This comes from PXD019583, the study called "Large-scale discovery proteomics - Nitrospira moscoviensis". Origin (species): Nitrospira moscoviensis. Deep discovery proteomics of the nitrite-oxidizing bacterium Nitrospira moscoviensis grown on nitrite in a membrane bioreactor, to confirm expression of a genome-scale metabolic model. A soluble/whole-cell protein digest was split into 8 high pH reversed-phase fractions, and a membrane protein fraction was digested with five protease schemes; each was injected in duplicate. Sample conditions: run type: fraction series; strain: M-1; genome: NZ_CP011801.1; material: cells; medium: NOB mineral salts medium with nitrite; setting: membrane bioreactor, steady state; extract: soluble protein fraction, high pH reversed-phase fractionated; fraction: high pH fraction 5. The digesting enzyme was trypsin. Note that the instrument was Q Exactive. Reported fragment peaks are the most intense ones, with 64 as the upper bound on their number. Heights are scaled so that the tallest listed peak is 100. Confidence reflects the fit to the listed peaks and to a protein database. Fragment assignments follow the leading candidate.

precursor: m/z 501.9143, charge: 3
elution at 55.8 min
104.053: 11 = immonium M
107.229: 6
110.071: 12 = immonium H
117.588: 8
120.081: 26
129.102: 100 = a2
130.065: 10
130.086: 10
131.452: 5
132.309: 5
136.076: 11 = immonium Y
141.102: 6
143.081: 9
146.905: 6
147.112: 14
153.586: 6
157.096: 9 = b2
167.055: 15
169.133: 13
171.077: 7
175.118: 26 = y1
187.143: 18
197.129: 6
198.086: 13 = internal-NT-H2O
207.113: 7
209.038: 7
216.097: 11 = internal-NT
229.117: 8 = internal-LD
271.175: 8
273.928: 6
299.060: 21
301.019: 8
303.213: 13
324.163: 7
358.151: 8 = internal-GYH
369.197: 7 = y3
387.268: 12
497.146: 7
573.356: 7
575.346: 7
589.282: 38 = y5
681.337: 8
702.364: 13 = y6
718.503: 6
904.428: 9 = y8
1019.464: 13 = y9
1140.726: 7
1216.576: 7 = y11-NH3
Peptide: GVNTLDAMIGYHGR
Probability: 99%
Modified residues: none
Molecular formula: C64H102N20O20S
Precursor error: -5.9 ppm
Share of listed intensity explained: 50%
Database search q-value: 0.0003
From protein: Cobalamin biosynthesis protein CobD (cobD, A0A0K2GAR1)
Order taken from the database: G1-V2, N3-L5, A7-M8, G10-Y11, H12-G13